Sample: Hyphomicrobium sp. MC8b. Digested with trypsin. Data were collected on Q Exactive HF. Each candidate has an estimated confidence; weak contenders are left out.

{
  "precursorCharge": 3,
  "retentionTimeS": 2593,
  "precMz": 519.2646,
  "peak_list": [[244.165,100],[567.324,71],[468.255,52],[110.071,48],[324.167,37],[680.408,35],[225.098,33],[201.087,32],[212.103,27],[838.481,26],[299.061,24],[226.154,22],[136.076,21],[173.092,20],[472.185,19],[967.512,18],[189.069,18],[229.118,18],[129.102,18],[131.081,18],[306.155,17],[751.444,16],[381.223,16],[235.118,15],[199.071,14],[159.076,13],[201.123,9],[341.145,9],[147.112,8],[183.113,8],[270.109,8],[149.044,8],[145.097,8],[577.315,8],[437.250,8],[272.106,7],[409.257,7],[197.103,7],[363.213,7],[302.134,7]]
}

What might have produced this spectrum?
1. MGTAEVESALVSHPK, 0.99

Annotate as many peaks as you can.
ion	m/z
y1	147.11
y2	244.17
y3	381.22
y4	468.26
y5	567.32
y6	680.41
y7	751.44
y8	838.48
y9	967.51
b2	189.07
y1-18	129.10
y2-18	226.15
y3-18	363.21
b3-18	272.11
b5-18	472.19
int. GT-28	131.08
int. TA-28	145.10
int. GT	159.08
int. TA	173.09
int. SH-28	197.10
int. AE	201.09
int. EV-28	201.12
int. SH	225.10
int. EV	229.12
int. HP	235.12
int. TAE	302.13
int. VSH-18	306.16
int. VSH	324.17
int. LVSH	437.25
imm H	110.07

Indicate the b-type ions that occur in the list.
b2.